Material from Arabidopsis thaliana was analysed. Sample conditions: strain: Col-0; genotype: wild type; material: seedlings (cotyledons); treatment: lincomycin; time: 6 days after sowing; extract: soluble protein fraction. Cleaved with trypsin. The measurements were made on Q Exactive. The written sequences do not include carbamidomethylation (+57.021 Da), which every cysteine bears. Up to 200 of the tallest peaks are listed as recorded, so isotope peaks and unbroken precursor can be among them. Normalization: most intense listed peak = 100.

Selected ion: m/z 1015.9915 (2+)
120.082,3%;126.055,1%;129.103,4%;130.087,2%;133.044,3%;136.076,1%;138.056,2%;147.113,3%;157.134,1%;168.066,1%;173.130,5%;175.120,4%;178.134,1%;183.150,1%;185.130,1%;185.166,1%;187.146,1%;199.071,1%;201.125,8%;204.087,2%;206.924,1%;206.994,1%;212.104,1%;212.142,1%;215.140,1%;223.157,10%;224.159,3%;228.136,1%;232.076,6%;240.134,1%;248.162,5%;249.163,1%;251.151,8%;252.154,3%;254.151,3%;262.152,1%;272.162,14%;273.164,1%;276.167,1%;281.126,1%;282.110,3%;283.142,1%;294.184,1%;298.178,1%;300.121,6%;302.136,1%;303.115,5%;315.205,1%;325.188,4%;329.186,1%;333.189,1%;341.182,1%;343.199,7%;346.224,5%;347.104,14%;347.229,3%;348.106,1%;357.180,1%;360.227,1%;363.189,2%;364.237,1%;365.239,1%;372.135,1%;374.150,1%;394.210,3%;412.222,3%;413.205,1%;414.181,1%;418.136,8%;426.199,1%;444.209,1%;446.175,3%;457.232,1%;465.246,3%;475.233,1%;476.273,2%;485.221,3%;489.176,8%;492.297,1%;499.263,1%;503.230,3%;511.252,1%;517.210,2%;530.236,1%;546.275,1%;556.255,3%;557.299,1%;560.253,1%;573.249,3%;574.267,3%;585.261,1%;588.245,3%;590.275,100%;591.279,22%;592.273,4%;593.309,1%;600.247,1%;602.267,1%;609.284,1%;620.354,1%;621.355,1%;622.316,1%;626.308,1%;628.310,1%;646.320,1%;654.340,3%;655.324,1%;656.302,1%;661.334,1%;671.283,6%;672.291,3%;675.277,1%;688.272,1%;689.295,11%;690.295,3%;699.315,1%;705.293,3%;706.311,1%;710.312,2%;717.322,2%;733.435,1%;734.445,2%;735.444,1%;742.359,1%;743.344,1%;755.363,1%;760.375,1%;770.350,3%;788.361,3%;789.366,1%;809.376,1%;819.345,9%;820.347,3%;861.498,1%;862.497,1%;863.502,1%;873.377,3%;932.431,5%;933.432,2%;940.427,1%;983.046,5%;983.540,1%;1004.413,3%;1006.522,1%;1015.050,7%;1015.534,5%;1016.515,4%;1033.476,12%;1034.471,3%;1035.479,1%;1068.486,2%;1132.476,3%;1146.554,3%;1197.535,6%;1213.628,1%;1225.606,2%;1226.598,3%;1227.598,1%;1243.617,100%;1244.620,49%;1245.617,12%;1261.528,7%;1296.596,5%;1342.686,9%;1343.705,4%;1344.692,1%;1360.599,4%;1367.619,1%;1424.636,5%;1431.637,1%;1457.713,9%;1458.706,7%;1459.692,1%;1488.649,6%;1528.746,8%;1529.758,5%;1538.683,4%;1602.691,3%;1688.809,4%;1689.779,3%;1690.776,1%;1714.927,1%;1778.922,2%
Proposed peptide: SLAACADVPITINDPGCTR, secure, 99%
Modifications: only the fixed ones; Chemical formula: C83H139N25O30S2; Theoretical neutral mass: 2029.9561 Da; Precursor error: +6.1 ppm; Bonds covered: 14 of 18; Observed mass: 2029.968 Da; Termini: one end was not made by the enzyme
Peak labels: 133.044: C(cam) immonium | 157.134: internal LA-CO | 173.130: a2 | 175.120: y1 | 185.130: internal LA | 187.146: internal IT-CO | 201.125: b2 | 215.140: internal IT | 228.136: internal IN | 232.076: internal AC | 254.151: b3-H2O | 272.162: b3 | 273.164: b3 iso1 | 276.167: y2 | 303.115: internal AAC | 315.205: a4 | 325.188: b4-H2O | 329.186: internal TIN | 343.199: b4 | 347.104: internal CAD | 348.106: internal CAD iso1 | 374.150: internal AACA | 444.209: internal TIND | 446.175: internal CADV | 475.233: a5 | 485.221: b5-H2O | 503.230: b5 | 546.275: a6 | 556.255: b6-H2O | 573.249: y5-NH3 | 574.267: b6 | 590.275: y5 | 591.279: y5 iso1 | 622.316: y11++ | 671.283: b7-H2O | 672.291: b7-H2O iso1 | 688.272: y6-NH3 | 689.295: b7 | 690.295: b7 iso1 | 770.350: b8-H2O | 788.361: b8 | 789.366: b8 iso1 | 819.345: y7 | 820.347: y7 iso1 | 932.431: y8 | 933.432: y8 iso1 | 1033.476: y9 | 1034.471: y9 iso1 | 1035.479: y9 iso2 | 1146.554: y10 | 1225.606: y11-H2O | 1226.598: y11-NH3 | 1227.598: y11-NH3 iso1 | 1243.617: y11 | 1244.620: y11 iso1 | 1245.617: y11 iso2 | 1342.686: y12 | 1457.713: y13 | 1458.706: y13 iso1 | 1528.746: y14 | 1529.758: y14 iso1